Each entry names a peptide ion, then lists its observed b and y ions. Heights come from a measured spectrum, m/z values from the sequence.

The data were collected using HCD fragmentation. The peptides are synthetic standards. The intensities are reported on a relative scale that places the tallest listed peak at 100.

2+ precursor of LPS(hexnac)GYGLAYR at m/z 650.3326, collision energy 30
175.1190   29 y1
211.1441   53 b2
338.1823   12 y2
371.6978   7 y6^2
409.2194   26 y3
522.3035   16 y4
579.3250   88 y5
593.7906   3 y9^2
742.3882   30 y6
799.4097   100 y7
1089.5211   15 y8

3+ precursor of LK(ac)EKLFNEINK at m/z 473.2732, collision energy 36
147.1128   49 y1
261.1557   100 y2
284.1969   57 b2
374.2398   30 y3
413.2395   29 b3
503.2824   29 y4
541.3344   26 b4
617.3253   36 y5
652.8641   23 y10^2
654.4185   22 b5
764.3937   33 y6
801.4869   6 b6
877.4778   31 y7
915.5298   5 b7
1005.5728   6 y8
1044.5724   7 b8

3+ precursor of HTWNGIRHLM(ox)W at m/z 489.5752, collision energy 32
205.0972   55 y1
239.1139   42 b2
270.1217   10 b4^2
352.1326   14 y2
433.2250   22 b7^2
501.7545   100 b8^2
539.2361   4 b4
558.2965   31 b9^2
596.2576   8 b5
614.8058   8 y9^2
631.8142   13 b10^2
709.3416   4 b6
758.3766   7 y5
865.4427   22 b7
1002.5016   12 b8

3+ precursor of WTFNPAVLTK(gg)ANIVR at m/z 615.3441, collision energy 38
175.1190   31 y1
274.1874   17 y2
288.1343   18 b2
387.2714   11 y3
407.7483   7 y6^2
435.2027   2 b3
458.2722   14 y7^2
501.3144   38 y4
514.8142   7 y8^2
549.2456   19 b4
564.3484   3 y9^2
572.3515   100 y5
646.2984   3 b5
648.3933   17 y11^2
717.3355   5 b6
814.4894   50 y6
915.5370   99 y7
929.4880   8 b8
1028.6211   90 y8
1127.6896   40 y9
1198.7267   14 y10
1295.7794   21 y11
1409.8223   3 y12

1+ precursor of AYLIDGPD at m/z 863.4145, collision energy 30
231.0975   50 y2
235.1077   100 b2
288.1190   28 y3
348.1918   99 b3
403.1460   17 y4
461.2758   7 b4
516.2300   15 y5
576.3028   5 b5
633.3243   3 b6

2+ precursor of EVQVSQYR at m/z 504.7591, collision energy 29
175.1190   6 y1
229.1183   9 b2
277.1401   4 y4^2
338.1823   15 y2
357.1768   11 b3
390.7036   4 y6^2
456.2453   1 b4
466.2408   12 y3
553.2729   100 y4
652.3413   69 y5
780.3999   58 y6